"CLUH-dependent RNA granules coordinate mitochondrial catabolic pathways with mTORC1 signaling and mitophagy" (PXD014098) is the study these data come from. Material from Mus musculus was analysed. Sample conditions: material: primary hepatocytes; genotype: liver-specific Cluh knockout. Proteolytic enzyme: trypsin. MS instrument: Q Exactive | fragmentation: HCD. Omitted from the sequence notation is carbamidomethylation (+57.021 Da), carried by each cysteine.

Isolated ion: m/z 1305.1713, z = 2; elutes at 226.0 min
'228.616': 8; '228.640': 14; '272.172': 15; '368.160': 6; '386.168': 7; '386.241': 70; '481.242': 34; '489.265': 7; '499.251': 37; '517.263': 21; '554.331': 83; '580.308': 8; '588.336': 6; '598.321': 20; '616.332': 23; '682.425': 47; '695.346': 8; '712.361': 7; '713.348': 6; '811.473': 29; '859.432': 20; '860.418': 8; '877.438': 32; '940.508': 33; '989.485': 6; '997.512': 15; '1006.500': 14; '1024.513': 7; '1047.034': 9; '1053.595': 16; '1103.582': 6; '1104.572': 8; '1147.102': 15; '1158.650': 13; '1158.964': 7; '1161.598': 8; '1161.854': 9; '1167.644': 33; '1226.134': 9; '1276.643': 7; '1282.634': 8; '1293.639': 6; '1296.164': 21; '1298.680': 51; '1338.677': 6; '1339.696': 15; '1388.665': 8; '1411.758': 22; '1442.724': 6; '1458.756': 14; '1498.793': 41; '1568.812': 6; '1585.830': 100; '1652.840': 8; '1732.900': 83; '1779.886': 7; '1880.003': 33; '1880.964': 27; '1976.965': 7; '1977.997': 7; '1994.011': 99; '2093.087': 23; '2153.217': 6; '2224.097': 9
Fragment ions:
| m/z | ion |
|---|---|
| 386.241 | y4 |
| 554.331 | y6 +PA |
| 682.425 | y7 +K |
| 811.473 | y8 +E |
| 940.508 | y9 +E |
| 1053.595 | y10 +L |
| 1167.644 | y11 +N |
| 1298.680 | y12 +M |
| 1411.758 | y13 +L |
| 1498.793 | y14 +S |
| 1585.830 | y15 +S |
| 1732.900 | y16 +F |
| 1994.011 | y18 +NF |
| 997.512 | y18^2+ |
| 2093.087 | y19 +V |
| 1047.034 | y19^2+ |
| 1103.582 | y20^2+ +L |
| 1147.102 | y21^2+ +S |
| 1226.134 | y23^2+ +GT |
| 517.263 | b6 |
| 616.332 | b7 +V |
| 877.438 | b9 +NF |
| 1024.513 | b10 +F |
| 2224.097 | b21 |
| 1568.812 | y15-17 |
| 1976.965 | y18-17 |
| 386.168 | b5-18 |
| 499.251 | b6-18 |
| 598.321 | b7-18 |
| 712.361 | b8-18 |
| 713.348 | b8-17 |
| 859.432 | b9-18 |
| 860.418 | b9-17 |
| 1006.500 | b10-18 |
| 1293.639 | b13-18 |
| 489.265 | a6 |
| 588.336 | a7 |
| 1296.164 | parent-18^2+ |
Leading candidate: SAGTSLVNFFSSLMNLEEKPAPAAK
Probability correct: 0.99
Also possible: none close
Modified residues: none
Formula: C116H185N29O37S
Calculated monoisotopic mass: 2608.3207 Da
Mass error: +2.8 ppm
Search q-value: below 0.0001
Protein's organism: Mus musculus
Precursor neutral mass: 2608.328 Da